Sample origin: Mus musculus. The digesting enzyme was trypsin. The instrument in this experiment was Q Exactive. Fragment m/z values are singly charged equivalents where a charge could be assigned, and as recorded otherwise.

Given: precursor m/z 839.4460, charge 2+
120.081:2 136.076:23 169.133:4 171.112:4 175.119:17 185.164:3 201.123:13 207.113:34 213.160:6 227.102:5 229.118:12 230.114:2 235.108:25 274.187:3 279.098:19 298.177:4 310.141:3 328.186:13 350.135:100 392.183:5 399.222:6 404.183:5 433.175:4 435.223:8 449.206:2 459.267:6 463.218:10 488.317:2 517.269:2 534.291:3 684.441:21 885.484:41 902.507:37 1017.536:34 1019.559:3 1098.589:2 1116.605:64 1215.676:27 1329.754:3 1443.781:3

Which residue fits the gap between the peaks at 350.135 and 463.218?
A difference of 113.083 is observed; it matches leucine or isoleucine (L/I), residue mass 113.084.

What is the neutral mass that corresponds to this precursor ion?
1676.877 Da, the result of (m/z minus 1.00728) times 2.

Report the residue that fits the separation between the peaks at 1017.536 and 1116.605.
A gap of 99.069 fits valine (V), residue mass 99.068.

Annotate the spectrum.
175.119  y1
274.187  y2
488.317  y4
684.441  y6
902.507  y7
1017.536  y8
1116.605  y9
1215.676  y10
1443.781  y12
235.108  b2
350.135  b3
463.218  b4
885.484  y7-NH3
1098.589  y9-H2O
207.113  a2
435.223  a4
185.164  int(LV-CO)
201.123  int(VT)
213.160  int(LV)
229.118  int(DL)
279.098  int(YD)
298.177  int(PVT)
328.186  int(DLV)
392.183  int(YDL)
433.175  int(VDW(+31.99))
136.076  Imm-Y

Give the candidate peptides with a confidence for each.
AYDLVVDW(+31.99)PVTLVR, probability 90%

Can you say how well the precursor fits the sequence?
The m/z calculates to 839.4460, so the error is 0.0 ppm.